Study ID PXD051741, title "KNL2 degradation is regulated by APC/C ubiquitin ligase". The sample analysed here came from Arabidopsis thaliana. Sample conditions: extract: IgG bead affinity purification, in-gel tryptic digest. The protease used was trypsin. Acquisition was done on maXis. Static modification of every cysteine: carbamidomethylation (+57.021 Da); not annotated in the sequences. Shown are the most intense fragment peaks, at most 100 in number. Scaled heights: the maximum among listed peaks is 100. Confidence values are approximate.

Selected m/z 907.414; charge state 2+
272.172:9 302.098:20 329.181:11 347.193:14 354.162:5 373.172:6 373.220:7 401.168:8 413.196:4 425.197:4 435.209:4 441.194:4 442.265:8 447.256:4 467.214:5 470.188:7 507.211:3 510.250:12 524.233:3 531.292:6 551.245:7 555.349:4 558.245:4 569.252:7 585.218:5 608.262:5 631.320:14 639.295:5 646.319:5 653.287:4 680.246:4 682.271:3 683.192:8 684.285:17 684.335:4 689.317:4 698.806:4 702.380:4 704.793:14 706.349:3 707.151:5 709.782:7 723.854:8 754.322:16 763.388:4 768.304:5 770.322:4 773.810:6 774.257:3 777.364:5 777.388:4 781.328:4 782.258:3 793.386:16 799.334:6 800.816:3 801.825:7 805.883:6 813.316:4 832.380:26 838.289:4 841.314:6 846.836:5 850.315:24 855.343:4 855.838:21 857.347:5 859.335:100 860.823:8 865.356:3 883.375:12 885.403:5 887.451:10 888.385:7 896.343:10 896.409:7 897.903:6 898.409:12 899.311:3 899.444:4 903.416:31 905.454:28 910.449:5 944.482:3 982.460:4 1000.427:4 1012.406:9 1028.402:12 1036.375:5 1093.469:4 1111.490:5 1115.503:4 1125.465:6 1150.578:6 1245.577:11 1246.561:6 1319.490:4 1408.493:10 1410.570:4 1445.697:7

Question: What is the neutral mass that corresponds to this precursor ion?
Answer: Multiplying (m/z − 1.00728) by 2 gives a neutral mass of 1812.813 Da.

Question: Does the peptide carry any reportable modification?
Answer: Reportable modification: yes; cyclisation to pyroglutamate on the N-terminus.

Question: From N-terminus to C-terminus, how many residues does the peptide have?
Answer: The peptide has 18 residues.

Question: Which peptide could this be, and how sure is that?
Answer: (-17.03)-QLESQGGDIAGEDSATPR
Match probability: 99%

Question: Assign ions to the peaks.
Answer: [(272.172, "y2"), (354.162, "b3"), (373.220, "y3"), (441.194, "b4"), (531.292, "y5"), (551.245, "b5-H2O"), (569.252, "b5"), (608.262, "b6-H2O"), (646.319, "y6"), (832.380, "y8"), (885.403, "y9-H2O"), (898.409, "prec-H2O(2+)"), (903.416, "y9"), (982.460, "b10"), (1245.577, "y13")]

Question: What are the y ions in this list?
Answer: y2, y3, y5, y6, y8, y9 and y13.